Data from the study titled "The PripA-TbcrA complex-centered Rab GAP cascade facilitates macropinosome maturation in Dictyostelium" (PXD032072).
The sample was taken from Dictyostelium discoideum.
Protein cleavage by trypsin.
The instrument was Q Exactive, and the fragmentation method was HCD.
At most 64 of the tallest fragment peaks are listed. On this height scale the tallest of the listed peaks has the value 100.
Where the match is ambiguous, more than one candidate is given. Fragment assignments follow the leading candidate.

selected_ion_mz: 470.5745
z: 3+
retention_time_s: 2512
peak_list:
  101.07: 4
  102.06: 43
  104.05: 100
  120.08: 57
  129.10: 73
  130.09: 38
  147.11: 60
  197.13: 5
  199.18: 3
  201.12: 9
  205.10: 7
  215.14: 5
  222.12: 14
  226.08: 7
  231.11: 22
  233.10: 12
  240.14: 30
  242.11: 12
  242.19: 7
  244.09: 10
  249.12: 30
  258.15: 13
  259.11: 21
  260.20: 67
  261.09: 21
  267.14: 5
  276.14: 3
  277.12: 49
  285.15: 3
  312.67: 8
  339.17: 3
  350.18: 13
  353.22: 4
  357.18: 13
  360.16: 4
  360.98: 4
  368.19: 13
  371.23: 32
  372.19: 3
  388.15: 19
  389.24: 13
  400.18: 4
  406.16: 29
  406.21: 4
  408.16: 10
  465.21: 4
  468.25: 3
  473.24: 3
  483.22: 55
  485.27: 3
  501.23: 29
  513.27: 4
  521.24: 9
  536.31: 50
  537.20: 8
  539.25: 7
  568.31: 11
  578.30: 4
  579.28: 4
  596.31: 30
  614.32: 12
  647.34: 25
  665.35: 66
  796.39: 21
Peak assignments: 147.11 y1 +K | 260.20 y2 +I | 389.24 y3 +E | 536.31 y4 +F | 665.35 y5 +E | 796.39 y6 +M | 258.15 b2 +EK | 501.23 b4 +QD | 614.32 b5 +L | 129.10 y1-H2O | 130.09 y1-NH3 | 242.19 y2-H2O | 371.23 y3-H2O | 647.34 y5-H2O | 240.14 b2-H2O | 368.19 b3-H2O | 483.22 b4-H2O | 242.11 b4-H2O++ | 596.31 b5-H2O | 102.06 a1 | 233.10 int(ME-CO) | 244.09 int(QD) | 249.12 int(EF-CO) | 259.11 int(EF-H2O) | 261.09 int(ME) | 277.12 int(EF) | 357.18 int(QDL) | 360.16 int(DLM) | 372.19 int(KQD) | 388.15 int(EFE-H2O) | 406.16 int(EFE) | 408.16 int(MEF) | 485.27 int(KQDL) | 537.20 int(MEFE) | 101.07 immonium Q | 104.05 immonium M | 120.08 immonium F
Proposed peptide: EKQDLMEFEIK (99%)
PTMs: none; Molecular formula: C62H100N14O21S; Calculated mass: 1408.6908 Da; Precursor mass error: +7.7 ppm; Matched intensity: 86%; Bond coverage: 8 of 10; Organism: Dictyostelium discoideum; Measured neutral mass: 1408.702 Da